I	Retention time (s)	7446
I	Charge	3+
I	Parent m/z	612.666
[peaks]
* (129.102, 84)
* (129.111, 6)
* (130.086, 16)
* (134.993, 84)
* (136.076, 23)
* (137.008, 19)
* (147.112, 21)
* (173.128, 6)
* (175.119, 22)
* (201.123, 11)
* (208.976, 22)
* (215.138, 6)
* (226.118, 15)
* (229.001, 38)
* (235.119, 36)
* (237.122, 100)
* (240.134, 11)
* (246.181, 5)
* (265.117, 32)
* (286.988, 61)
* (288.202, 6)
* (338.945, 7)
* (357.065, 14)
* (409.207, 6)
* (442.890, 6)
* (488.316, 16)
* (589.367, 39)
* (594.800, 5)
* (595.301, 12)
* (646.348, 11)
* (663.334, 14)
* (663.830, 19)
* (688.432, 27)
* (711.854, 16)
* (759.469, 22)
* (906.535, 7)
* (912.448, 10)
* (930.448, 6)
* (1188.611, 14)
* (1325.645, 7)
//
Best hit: KEPSQGTTTFAVTSILR - 90%
Formula: C80H134N22O27; Monoisotopic mass: 1834.9789 Da; Share of listed intensity explained: 18%; Backbone bonds with an ion: 7 of 16; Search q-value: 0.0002; Order not fixed by the main ion series: K1-T9, S14-I15
Peak annotations: {"175.119": "y1", "288.202": "y2", "488.316": "y4", "589.367": "y5", "688.432": "y6", "759.469": "y7", "906.535": "y8", "930.448": "b9", "240.134": "b2-H2O", "129.111": "imm R"}

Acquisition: Species listed for the study: Macaca mulatta and Rattus norvegicus. Conditions of this sample: material: dorsolateral prefrontal cortex; time: 15.5 years of age; age group: young; extract: heat-stable fraction, total lysate (unenriched). enzyme=trypsin. Instrument for these spectra: Q Exactive.